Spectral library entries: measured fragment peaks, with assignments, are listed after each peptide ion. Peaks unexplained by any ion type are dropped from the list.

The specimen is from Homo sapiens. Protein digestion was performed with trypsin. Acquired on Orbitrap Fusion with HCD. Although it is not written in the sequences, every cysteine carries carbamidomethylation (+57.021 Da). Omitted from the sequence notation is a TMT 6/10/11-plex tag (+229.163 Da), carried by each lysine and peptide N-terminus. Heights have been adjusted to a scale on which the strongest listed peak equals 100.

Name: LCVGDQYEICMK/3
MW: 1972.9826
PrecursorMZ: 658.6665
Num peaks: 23
133.042 13 immonium C(cam)
136.075 100 immonium Y
173.055 8 int GD
230.169 46 cleaved tag
244.092 5 int DQ
265.117 6 int YE-CO
293.112 8 int YE
315.258 6 a1
343.253 15 b1
376.274 65 y1
503.284 45 b2
507.315 47 y2
574.350 7 a3
602.350 27 b3
667.344 65 y3
774.400 65 b5
780.429 32 y4
874.458 12 a6
902.458 57 b6
909.467 10 y5
1037.523 8 a7
1065.512 14 b7
1194.571 17 b8
Probability correct: 99%

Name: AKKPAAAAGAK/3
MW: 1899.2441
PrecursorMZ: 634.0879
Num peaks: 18
230.170 100 cleaved tag
301.209 10 b1
376.274 26 y1
504.333 39 y3
508.362 44 b3++
575.369 27 y4
592.407 34 b5++
627.926 25 b6++
646.404 32 y5
658.464 12 b2
663.444 25 b7++
698.964 12 b8++
717.443 20 y6
727.471 17 b9++
762.982 14 b10++
788.476 14 y7
885.528 50 y8
1015.719 12 b3
Probability correct: 99%

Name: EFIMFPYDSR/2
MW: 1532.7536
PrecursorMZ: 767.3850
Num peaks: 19
120.080 40 immonium F
136.075 30 immonium Y
158.092 14 y1-NH3
175.118 38 y1
230.169 100 cleaved tag
245.124 9 y2-NH3
262.150 100 y2
331.216 19 a1
359.211 24 b1
376.149 12 int PYD
478.283 10 a2
506.277 33 b2
591.366 9 a3
619.364 30 b3
637.292 8 y5
750.406 37 b4
869.475 9 a5
897.476 19 b5
1175.539 9 y9
Probability correct: 99%